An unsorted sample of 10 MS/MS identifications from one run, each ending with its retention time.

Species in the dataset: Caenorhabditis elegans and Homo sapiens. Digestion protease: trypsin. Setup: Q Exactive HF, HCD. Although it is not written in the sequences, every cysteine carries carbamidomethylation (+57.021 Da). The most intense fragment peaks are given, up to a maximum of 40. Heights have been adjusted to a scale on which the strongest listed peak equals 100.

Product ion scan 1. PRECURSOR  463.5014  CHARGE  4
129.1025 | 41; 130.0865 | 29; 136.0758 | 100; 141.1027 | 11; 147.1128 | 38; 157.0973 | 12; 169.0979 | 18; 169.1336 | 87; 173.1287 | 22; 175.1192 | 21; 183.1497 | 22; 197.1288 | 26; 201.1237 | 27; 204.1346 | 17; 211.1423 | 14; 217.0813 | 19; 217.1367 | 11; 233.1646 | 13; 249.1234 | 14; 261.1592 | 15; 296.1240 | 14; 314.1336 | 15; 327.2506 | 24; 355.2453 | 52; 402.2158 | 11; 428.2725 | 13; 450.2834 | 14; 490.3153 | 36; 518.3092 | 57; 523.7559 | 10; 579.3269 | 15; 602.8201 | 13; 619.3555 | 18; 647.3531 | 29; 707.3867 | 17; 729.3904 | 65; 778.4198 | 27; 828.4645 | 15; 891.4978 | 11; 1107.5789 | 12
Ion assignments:
Imm-Y: 136.0758
b4: 518.3092
b3: 355.2453
y1-H2O: 129.1025
y1: 147.1128
a4: 490.3153
b5: 647.3531
y1-NH3: 130.0865
y6: 778.4198
a3: 327.2506
internal SE: 217.0813
a5: 619.3555
y5: 707.3867
y4: 579.3269
internal EPS: 314.1336
internal EPS-H2O: 296.1240
y3: 450.2834
y10(2+): 602.8201
y9: 1107.5789
y7: 891.4978
y10(3+): 402.2158
Ranking:
#1 RVVYEPSELAQEFRK 0.99
RT: 94.0 min

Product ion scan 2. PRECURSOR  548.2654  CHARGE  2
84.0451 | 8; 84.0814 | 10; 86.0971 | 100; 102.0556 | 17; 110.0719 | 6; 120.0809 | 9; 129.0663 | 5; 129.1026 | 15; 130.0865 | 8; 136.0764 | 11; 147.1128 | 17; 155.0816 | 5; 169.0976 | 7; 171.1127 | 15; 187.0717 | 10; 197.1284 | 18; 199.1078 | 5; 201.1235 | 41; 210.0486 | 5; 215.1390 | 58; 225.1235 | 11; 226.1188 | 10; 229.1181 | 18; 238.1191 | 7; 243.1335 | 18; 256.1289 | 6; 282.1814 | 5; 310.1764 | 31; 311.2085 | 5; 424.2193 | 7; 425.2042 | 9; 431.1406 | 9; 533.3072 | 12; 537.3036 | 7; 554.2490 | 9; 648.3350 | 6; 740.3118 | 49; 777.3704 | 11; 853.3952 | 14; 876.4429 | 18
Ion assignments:
Imm-L/I: 86.0971
a2: 215.1390
y6: 740.3118
y2: 310.1764
b2: 243.1335
a1: 102.0556
y1: 147.1128
y1-H2O: 129.1026
internal IG: 171.1127
y7: 853.3952
Imm-Y: 136.0764
b2-H2O: 225.1235
internal GE: 187.0717
Imm-K-NH3: 84.0814
internal GEED: 431.1406
y4: 554.2490
y3: 425.2042
Imm-E-H2O: 84.0451
y1-NH3: 130.0865
Ranking:
#1 ELIGEEDYK 0.99
Another precursor seems to contribute: VEPTGPAIVEDERTK (3+, m/z 547.62): b2 229.1181, y4 533.3072, y5 648.3350, y6 777.3704, y7 876.4429
RT: 60.3 min

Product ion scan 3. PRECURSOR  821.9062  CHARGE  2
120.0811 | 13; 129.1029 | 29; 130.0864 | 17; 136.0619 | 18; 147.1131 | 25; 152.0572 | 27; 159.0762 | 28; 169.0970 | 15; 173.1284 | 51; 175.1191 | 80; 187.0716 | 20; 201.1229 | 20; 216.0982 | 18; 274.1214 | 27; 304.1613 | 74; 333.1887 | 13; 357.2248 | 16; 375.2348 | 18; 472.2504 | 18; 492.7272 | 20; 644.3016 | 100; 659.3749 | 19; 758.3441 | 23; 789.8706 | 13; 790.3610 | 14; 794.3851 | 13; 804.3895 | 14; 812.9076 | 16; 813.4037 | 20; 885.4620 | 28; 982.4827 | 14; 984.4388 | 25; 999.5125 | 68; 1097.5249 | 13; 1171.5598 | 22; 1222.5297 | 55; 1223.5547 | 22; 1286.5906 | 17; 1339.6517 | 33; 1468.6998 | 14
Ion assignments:
b6: 644.3016
y1: 175.1191
y2: 304.1613
y8: 999.5125
a2: 173.1284
b12: 1339.6517
y7: 885.4620
b9: 984.4388
b7: 758.3441
y10: 1171.5598
b9(2+): 492.7272
b2: 201.1229
p-H2O(2+) 13C: 813.4037
y5: 659.3749
b4: 472.2504
y11: 1286.5906
p-H2O(2+): 812.9076
b3: 357.2248
y8-NH3: 982.4827
b13: 1468.6998
b10: 1097.5249
Ranking:
#1 SIRDGDNPELLEER 0.99
RT: 65.1 min

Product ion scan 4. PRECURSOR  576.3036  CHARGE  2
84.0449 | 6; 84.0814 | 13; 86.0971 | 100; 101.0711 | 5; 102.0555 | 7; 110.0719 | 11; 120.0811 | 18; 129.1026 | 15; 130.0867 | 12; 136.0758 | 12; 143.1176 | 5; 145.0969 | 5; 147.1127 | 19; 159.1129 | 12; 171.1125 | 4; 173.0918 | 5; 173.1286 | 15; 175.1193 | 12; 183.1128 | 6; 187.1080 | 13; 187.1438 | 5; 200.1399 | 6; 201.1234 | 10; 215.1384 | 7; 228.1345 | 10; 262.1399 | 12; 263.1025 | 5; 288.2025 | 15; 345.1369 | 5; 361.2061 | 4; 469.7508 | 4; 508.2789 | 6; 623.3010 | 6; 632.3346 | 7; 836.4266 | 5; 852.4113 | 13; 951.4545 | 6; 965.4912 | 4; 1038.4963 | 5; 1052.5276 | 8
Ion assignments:
Imm-L/I: 86.0971
y1: 147.1127
Imm-F: 120.0811
internal SI-CO: 173.1286
y1-H2O: 129.1026
y7: 852.4113
Imm-K-NH3: 84.0814
b2: 187.1080
y1-NH3: 130.0867
a2: 159.1129
y2: 262.1399
internal SI: 201.1234
y9: 1052.5276
internal IT: 215.1384
internal SI-H2O: 183.1128
y5: 623.3010
y4: 508.2789
Imm-Q-NH3: 84.0449
internal DF: 263.1025
Imm-Q: 101.0711
internal IT-CO: 187.1438
y8: 965.4912
y3: 361.2061
Ranking:
#1 VSITQDFVDK 0.99
RT: 86.7 min

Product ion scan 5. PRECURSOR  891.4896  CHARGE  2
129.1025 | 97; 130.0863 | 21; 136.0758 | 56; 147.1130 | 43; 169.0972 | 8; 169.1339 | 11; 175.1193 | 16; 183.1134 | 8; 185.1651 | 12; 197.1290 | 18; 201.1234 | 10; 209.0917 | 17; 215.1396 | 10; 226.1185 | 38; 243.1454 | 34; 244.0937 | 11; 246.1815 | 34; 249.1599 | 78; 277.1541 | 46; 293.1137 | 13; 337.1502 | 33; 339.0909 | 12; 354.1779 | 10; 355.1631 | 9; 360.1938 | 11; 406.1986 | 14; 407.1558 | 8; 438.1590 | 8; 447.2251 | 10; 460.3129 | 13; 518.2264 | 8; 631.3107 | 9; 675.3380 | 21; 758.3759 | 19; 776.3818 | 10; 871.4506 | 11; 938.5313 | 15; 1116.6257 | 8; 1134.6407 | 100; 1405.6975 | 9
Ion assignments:
y10: 1134.6407
y1-H2O: 129.1025
a2: 249.1599
Imm-Y: 136.0758
b2: 277.1541
y1: 147.1130
internal NK: 243.1454
y2: 246.1815
internal PVYSLD: 675.3380
y1-NH3: 130.0863
internal PV: 197.1290
b3: 406.1986
internal YE: 293.1137
y4: 460.3129
internal PVY: 360.1938
internal PV-CO: 169.1339
internal EN: 244.0937
internal SL: 201.1234
internal TI: 215.1396
internal PVYS: 447.2251
b5-NH3: 631.3107
b12-H2O: 1405.6975
internal SL-H2O: 183.1134
internal YEN: 407.1558
y10-H2O: 1116.6257
Ranking:
#1 LYENKPVYSLDTIVK 0.99
RT: 108.4 min

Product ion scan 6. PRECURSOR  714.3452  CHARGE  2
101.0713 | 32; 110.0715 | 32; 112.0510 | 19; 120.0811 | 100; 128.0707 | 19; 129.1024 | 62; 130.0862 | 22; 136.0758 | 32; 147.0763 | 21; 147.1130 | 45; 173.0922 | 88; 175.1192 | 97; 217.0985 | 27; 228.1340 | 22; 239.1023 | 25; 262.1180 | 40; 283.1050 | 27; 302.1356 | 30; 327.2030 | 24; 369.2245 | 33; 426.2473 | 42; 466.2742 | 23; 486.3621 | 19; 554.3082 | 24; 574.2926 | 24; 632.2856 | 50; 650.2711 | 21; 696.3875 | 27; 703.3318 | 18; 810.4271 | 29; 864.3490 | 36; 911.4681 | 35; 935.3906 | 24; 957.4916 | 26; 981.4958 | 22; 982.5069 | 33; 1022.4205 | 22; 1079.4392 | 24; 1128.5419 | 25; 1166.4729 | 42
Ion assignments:
Imm-F: 120.0811
y1: 175.1192
y4: 426.2473
y3: 369.2245
Imm-Q: 101.0713
y7: 810.4271
b3-NH3: 283.1050
y8: 957.4916
y5: 554.3082
Ranking:
#1 GNQGNFQQQGPPR 0.99
RT: 32.9 min

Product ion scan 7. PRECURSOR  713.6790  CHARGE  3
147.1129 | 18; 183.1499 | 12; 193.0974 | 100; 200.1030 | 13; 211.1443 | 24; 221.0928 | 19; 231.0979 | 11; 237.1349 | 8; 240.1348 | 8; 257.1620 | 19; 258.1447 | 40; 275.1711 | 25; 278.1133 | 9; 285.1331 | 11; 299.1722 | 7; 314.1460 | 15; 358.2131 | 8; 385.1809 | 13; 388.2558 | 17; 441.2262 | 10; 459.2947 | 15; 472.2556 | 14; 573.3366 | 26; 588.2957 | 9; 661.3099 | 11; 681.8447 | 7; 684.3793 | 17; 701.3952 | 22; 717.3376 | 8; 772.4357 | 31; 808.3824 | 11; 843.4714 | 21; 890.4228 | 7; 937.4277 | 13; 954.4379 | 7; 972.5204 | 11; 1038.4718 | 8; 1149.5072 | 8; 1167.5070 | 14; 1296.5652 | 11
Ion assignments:
a2: 193.0974
y2-NH3: 258.1447
y7: 772.4357
y5: 573.3366
y2: 275.1711
y6: 701.3952
y8: 843.4714
b2: 221.0928
y2-H2O: 257.1620
y1: 147.1129
y3: 388.2558
y6-NH3: 684.3793
internal AQN: 314.1460
y4: 459.2947
b10: 1167.5070
b8: 937.4277
internal AQ: 200.1030
b7: 808.3824
y9: 972.5204
internal HF: 285.1331
internal ET: 231.0979
b6: 661.3099
b11: 1296.5652
internal GFVH: 441.2262
b3: 278.1133
b10-H2O: 1149.5072
b9: 1038.4718
internal VH: 237.1349
internal NAI: 299.1722
Ranking:
#1 GYGFVHFETEEAAQNAIQK 0.99
RT: 107.9 min

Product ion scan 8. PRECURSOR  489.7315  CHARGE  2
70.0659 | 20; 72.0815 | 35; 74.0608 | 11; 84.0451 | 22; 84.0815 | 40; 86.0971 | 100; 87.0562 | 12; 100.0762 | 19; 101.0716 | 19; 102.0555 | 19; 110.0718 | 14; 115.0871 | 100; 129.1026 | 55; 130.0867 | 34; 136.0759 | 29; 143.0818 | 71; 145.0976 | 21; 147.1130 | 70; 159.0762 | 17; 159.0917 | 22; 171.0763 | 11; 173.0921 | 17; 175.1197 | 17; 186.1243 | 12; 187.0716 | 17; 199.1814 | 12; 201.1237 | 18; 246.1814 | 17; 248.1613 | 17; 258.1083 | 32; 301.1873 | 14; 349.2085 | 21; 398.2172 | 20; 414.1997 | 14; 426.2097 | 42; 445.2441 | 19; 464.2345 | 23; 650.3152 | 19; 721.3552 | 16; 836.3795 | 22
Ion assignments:
a2: 115.0871
b2: 143.0818
y1: 147.1130
y1-H2O: 129.1026
Imm-K-NH3: 84.0815
y1-NH3: 130.0867
b3: 258.1083
y4: 464.2345
y7: 836.3795
Imm-W: 159.0917
y3: 349.2085
y5: 650.3152
internal AD-CO: 159.0762
y2: 248.1613
internal AD: 187.0716
y6: 721.3552
Imm-T: 74.0608
Ranking:
#1 AADAWDTTK 0.99
RT: 33.2 min

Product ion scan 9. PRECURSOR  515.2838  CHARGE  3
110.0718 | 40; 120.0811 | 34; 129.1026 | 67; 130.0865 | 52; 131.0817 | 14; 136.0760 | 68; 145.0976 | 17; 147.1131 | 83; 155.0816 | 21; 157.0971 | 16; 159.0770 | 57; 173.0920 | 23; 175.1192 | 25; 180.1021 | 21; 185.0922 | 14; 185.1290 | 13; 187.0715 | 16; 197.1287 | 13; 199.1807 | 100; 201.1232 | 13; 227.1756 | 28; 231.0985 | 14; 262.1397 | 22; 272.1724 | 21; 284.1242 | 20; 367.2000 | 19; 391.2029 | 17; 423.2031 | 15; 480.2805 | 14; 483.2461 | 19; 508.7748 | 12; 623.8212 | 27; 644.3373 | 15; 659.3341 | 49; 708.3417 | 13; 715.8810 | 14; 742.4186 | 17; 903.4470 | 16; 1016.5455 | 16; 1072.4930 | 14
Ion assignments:
a2: 199.1807
y1: 147.1131
y1-H2O: 129.1026
y1-NH3: 130.0865
y11(2+): 659.3341
b2: 227.1756
y10(2+): 623.8212
y8: 1016.5455
y7: 903.4470
y12(2+): 715.8810
y8(2+): 508.7748
Ranking:
#1 LLATELEDREQVK 0.99
RT: 74.0 min

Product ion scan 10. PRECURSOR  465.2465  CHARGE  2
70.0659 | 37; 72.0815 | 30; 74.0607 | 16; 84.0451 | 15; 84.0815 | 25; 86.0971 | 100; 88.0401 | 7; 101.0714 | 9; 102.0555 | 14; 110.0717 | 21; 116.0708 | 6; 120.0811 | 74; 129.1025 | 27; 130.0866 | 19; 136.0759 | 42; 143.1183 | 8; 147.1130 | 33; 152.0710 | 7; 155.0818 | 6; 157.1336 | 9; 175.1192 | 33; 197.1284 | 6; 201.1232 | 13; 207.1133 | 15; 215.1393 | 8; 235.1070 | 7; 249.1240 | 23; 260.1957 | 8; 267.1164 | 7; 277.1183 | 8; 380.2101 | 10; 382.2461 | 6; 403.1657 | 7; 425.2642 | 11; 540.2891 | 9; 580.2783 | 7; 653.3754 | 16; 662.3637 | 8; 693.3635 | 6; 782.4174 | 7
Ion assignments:
Imm-L/I: 86.0971
Imm-F: 120.0811
y1: 175.1192
a2: 249.1240
Imm-H: 110.0717
y5: 653.3754
Imm-E-H2O: 84.0451
Imm-E: 102.0555
y3: 425.2642
y4: 540.2891
b2: 277.1183
Imm-D: 88.0401
y6: 782.4174
Ranking:
#1 FELDLHR 0.98
RT: 76.0 min